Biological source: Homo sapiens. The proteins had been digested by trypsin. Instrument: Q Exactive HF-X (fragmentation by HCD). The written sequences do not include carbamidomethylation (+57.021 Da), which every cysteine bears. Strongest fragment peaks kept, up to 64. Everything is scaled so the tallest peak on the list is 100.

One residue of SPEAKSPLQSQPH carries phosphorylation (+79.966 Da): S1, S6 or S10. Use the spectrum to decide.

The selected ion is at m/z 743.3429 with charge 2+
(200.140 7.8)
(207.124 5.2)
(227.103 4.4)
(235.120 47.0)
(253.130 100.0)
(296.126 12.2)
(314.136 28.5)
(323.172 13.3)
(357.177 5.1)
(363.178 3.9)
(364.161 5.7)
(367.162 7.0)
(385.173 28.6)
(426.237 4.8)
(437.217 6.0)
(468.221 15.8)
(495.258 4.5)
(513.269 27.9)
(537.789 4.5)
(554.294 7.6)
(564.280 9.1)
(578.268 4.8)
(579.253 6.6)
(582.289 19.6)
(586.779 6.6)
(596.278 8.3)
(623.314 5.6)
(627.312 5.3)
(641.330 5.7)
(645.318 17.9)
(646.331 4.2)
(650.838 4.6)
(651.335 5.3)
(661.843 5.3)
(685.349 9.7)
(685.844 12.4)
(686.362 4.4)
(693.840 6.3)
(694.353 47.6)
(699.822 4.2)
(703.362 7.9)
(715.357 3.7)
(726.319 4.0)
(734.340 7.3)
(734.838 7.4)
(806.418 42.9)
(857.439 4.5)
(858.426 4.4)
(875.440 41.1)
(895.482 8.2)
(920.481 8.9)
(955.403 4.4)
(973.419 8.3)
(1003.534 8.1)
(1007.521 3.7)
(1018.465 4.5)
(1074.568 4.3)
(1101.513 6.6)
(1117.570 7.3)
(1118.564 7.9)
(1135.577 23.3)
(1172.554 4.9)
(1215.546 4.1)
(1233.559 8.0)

The location is S6: SPEAKS[+79.9663]PLQSQPH. y4 at 468.221, y5 at 596.278 and y7 at 806.418 can be explained by S6 but not by S10. Supporting ion data: b3 at 314.136, b4 at 385.173 and b5 at 513.269. Fit: S6, not S1.

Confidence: 99%
Ions assigned: 253.13 y2, 694.35 precursor-H3PO4^2+, 235.12 y2-H2O, 806.42 y7, 875.44 y8-H3PO4, 385.17 b4, 314.14 b3, 513.27 b5, 1135.58 b11-H3PO4, 582.29 b6-H3PO4, 468.22 y4, 296.13 b3-H2O, 920.48 b9-H3PO4, 973.42 y8, 596.28 y5, 1003.53 y9-H3PO4, 1233.56 b11, 200.14 int. AK, 554.29 int. PLQSQ, 734.84 precursor-H2O^2+ isotope, 734.34 precursor-H2O^2+, 367.16 b4-H2O, 579.25 y5-NH3, 1101.51 y9, 586.78 y10^2+, 364.16 y3-NH3, 651.34 y12-H3PO4^2+ isotope, 357.18 a4, 1172.55 y10, 578.27 y5-H2O, 426.24 int. PEAK, 650.84 y12-H3PO4^2+, 537.79 y10-H3PO4^2+, 1018.47 b9, 495.26 b5-H2O, 227.10 int. PE, 955.40 y8-H2O, 1074.57 y10-H3PO4, 699.82 y12^2+, 1215.55 b11-H2O, 363.18 y3-H2O, 1007.52 b10-H3PO4